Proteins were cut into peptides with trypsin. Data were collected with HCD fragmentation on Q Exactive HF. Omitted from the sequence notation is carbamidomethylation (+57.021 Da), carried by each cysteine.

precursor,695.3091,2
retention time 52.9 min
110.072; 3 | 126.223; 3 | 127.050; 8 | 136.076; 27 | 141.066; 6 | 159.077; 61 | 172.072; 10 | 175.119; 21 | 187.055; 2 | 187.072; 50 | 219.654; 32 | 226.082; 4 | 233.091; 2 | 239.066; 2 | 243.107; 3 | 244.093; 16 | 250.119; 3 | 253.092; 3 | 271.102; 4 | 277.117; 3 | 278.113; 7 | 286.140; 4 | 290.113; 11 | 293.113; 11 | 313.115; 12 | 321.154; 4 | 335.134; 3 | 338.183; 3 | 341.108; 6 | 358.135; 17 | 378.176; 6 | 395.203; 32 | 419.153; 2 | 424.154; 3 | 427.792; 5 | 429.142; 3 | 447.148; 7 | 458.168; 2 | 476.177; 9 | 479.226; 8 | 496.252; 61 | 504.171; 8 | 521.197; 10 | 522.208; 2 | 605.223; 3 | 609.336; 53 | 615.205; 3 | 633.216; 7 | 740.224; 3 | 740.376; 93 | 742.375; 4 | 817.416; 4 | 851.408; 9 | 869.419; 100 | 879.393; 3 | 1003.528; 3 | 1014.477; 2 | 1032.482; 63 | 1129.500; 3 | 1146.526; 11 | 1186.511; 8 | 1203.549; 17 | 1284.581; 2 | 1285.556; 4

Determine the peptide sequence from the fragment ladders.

Precursor m/z = 695.3091, charge = 2+, neutral mass = 1388.604 Da.

y-ion ladder, read starting at the C-terminus, from H2O plus a proton (19.018):
y1 175.119: +156.101 = R
y2 338.183: +163.064 = Y
y3 395.203: +57.020 = G
y4 496.252: +101.049 = T
y5 609.336: +113.084 = L/I
y6 740.376: +131.040 = M
y7 869.419: +129.043 = E
y8 1032.482: +163.063 = Y
y9 1146.526: +114.044 = N
y10 1203.549: +57.023 = G
Remainder from the last y ion to MH+: 186.06 = a gap that could be W, or A + D, or E + G

b series, read from the N-terminus, starting from a proton (1.007):
b? 187.072: +186.065 = a gap that could be W, or A + D, or E + G
b? 244.093: +57.021 = G
b? 358.135: +114.042 = N
b? 521.197: +163.062 = Y

Sequence with mass gaps: [gap 186.065]GNYEMLTGYR. L is written for L/I.

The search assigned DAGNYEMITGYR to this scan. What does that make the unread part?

The gap of 186.065 is DA, calculated 186.064.
Total: 1388.603 Da calculated, 1388.604 Da from the precursor.

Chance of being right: 99%
What each peak is:
175.119: y1
338.183: y2
395.203: y3
496.252: y4
609.336: y5
740.376: y6
869.419: y7
1032.482: y8
1146.526: y9
1203.549: y10
187.072: b2
244.093: b3
358.135: b4
521.197: b5
321.154: y2-NH3
378.176: y3-NH3
479.226: y4-NH3
851.408: y7-H2O
1014.477: y8-H2O
1129.500: y9-NH3
1186.511: y10-NH3
226.082: b3-H2O
341.108: b4-NH3
504.171: b5-NH3
633.216: b6-NH3
159.077: a2
172.072: int(GN)
243.107: int(AGN)
250.119: int(NY-CO)
278.113: int(NY)
293.113: int(YE)
335.134: int(GNY)
424.154: int(YEM)
136.076: Imm-Y